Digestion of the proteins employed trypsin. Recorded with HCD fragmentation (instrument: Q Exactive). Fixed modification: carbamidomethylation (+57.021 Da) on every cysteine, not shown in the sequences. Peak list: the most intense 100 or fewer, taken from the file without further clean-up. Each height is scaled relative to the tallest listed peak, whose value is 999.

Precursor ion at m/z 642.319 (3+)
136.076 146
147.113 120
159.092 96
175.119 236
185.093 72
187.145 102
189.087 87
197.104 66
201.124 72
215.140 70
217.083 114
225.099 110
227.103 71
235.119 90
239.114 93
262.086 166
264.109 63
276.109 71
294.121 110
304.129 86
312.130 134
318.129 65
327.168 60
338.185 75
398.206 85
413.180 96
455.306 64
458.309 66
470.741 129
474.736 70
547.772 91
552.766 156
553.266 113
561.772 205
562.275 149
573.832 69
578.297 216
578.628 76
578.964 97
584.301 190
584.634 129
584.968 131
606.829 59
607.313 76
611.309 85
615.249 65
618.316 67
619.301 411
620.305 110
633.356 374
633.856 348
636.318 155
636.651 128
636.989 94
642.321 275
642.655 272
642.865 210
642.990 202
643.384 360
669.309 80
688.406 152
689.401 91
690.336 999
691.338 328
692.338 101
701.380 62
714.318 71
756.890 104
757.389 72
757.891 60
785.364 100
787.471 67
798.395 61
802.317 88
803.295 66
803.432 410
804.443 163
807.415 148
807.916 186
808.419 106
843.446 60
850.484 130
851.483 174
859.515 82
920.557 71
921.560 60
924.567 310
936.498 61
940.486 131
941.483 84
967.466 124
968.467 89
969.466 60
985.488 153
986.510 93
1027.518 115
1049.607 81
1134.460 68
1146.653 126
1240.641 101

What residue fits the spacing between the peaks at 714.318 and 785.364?
That is a gap of 71.046, so it matches alanine (A) (residue mass 71.037).

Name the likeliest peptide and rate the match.
SSHTW(ox)VALSHIAGLCNR
How sure: high, 90%

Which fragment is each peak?
159.092 imm W, 175.119 y1, 201.124 internal-LS, 225.099 y3++, 239.114 internal-HT, 294.121 b3-H2O, 304.129 internal-TW(ox), 312.130 b3, 338.185 internal-LSH, 413.180 b4, 470.741 y8++, 552.766 b10-H2O++, 553.266 b10-H2O++ 13C, 561.772 b10++, 562.275 b10++ 13C, 584.301 y15+++, 584.634 y15+++ 13C, 584.968 y15+++ 13C2, 615.249 b5, 618.316 b11++, 619.301 y5, 620.305 y5 13C, 636.318 precursor-H2O+++, 636.651 precursor-H2O+++ 13C, 636.989 precursor-H2O+++ 13C2, 642.321 precursor+++, 642.655 precursor+++ 13C, 642.990 precursor+++ 13C2, 690.336 y6, 691.338 y6 13C, 692.338 y6 13C2, 714.318 b6, 756.890 y13++, 757.389 y13++ 13C, 757.891 y13++ 13C2, 785.364 b7, 798.395 y14-H2O++, 803.432 y7, 807.415 y14++, 807.916 y14++ 13C, 808.419 y14++ 13C2, 940.486 y8, 941.483 y8 13C, 967.466 b9-H2O, 968.467 b9-H2O 13C, 969.466 b9-H2O 13C2, 985.488 b9, 1027.518 y9